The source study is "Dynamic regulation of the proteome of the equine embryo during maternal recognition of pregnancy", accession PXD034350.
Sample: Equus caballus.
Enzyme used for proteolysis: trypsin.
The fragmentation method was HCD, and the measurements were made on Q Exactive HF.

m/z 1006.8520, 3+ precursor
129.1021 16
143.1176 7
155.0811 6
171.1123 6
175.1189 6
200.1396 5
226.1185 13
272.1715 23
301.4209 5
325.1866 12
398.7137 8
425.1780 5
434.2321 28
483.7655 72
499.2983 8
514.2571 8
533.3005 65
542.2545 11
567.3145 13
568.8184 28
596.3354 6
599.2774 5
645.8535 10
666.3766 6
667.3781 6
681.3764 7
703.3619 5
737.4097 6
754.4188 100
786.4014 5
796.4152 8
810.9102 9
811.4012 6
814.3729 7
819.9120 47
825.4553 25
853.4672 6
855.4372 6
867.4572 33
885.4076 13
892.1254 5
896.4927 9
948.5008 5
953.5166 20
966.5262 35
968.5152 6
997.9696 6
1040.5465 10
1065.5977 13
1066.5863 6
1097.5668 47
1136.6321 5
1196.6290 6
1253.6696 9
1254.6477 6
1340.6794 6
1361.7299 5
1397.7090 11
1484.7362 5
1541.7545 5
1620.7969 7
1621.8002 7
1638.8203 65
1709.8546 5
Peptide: (carb)-AASKPVEAAVVAATAPGSGSGVGSGAAPGTGGLPR [tentative]; or AASK(carb)PVEAAVVAATAPGSGSGVGSGAAPGTGGLPR [doubtful]
Neutral mass: 3017.534 Da
Annotated peaks for the leading candidate: 143.1176 AV-CO internal, 155.0811 PG internal, 171.1123 AV internal, 175.1189 y1, 226.1185 APG internal, 272.1715 y2, 325.1866 GGLP internal, 499.2983 y5, 567.3145 PVEAAV internal, 754.4188 y8, 810.9102 y20-H2O++, 811.4012 y20-NH3++, 819.9120 y20++, 825.4553 y9, 855.4372 y21++, 896.4927 y10, 953.5166 y11, 1040.5465 y12, 1066.5863 b11, 1097.5668 y13, 1196.6290 y14, 1340.6794 y16, 1397.7090 y17, 1484.7362 y18, 1541.7545 y19, 1620.7969 y20-H2O, 1621.8002 y20-NH3, 1638.8203 y20, 1709.8546 y21